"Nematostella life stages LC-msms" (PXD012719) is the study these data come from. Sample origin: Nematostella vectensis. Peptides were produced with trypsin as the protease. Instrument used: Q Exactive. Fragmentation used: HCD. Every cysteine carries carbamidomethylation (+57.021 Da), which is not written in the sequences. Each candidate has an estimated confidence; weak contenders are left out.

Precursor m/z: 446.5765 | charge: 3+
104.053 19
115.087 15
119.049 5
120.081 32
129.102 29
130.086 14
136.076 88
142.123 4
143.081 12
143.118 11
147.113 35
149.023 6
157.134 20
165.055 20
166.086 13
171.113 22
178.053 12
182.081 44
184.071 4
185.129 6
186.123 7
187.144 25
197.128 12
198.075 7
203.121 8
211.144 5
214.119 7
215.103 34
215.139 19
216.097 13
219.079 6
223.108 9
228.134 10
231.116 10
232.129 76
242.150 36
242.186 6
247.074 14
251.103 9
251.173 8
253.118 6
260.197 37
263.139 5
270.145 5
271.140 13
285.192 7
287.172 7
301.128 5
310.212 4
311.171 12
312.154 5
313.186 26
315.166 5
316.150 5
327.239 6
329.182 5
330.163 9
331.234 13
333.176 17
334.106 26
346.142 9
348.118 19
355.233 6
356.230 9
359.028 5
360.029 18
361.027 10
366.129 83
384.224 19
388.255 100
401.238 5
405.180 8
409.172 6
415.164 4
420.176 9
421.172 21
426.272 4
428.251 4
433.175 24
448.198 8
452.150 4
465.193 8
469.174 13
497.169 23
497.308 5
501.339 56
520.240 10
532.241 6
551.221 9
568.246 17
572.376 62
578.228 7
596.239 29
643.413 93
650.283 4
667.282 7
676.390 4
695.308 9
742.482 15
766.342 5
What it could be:
1. YSDMVVAAIGALK (0.99)
PTMs: none; Explained intensity: 61%; Bonds covered: 11 of 12; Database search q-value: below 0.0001; Observed mass: 1336.708 Da; Order taken from the database: Y1-S2
Explained peaks:
mz,ion
388.255,y4
643.413,y7
136.076,imm(Y)
366.129,b3
572.376,y6
501.339,y5
260.197,y2
242.150,int. VAA
147.113,y1
596.239,b5
129.102,y1-H2O
313.186,int. AAIG
334.106,int. SDM
433.175,int. SDMV
497.169,b4
171.113,int. VA
157.134,int. AI-CO
348.118,b3-H2O
104.053,imm(M)
568.246,a5
742.482,y8
115.087,int. AA-CO
247.074,int. DM
130.086,y1-NH3
331.234,y3
469.174,a4
143.081,int. AA
143.118,int. VA-CO
231.116,int. MV
695.308,b6
346.142,int. DMV
251.103,b2
223.108,a2
203.121,int. MV-CO
251.173,y5²⁺
578.228,b5-H2O
242.186,y2-H2O
185.129,int. AI
219.079,int. DM-CO
355.233,int. VAAI
766.342,b7